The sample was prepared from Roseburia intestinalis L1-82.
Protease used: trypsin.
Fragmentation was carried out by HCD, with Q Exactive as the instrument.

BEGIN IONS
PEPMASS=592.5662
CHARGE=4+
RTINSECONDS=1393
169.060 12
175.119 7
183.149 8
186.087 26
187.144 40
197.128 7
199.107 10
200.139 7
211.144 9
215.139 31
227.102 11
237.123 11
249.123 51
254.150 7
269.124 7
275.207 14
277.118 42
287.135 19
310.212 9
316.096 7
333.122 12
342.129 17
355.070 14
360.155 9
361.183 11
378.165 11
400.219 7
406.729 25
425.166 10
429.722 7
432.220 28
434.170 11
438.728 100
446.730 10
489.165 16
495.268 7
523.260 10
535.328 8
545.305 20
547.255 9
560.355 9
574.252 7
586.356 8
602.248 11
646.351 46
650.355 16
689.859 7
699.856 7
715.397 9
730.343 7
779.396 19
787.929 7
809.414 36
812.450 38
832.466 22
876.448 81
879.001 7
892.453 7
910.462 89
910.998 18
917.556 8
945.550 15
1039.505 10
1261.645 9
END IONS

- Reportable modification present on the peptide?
  The answer is yes: oxidation on M5 and oxidation on M19.

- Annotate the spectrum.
  438.73  y7++
876.45  y7
187.14  a2
812.45  y7-CH4SO
215.14  b2
406.73  y7-CH4SO++
779.40  y6
287.14  int TGQ
911.00  y17++
342.13  int PED
489.17  int PEDM(ox)
650.36  y5
275.21  y2
333.12  int GQM(ox)
602.25  int PEDM(ox)I
434.17  int TGQM(ox)
547.26  b5
310.21  int PLV
560.36  int PLVLH
715.40  y6-CH4SO
1261.65  y12
586.36  y5-CH4SO
535.33  y4
879.00  y17-CH4SO++
730.34  int PEDM(ox)IK
400.22  b4
269.12  int TGQ-H2O
699.86  y13++
254.15  b3-H2O
689.86  b14++
429.72  y7-H2O++
197.13  b2-H2O
495.27  y8++

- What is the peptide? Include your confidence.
  1. LTGQM(ox)PLVLHGGTGIPEDM(ox)IKK: near certain

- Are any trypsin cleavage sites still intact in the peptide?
  Yes; the enzyme missed 1, after K21.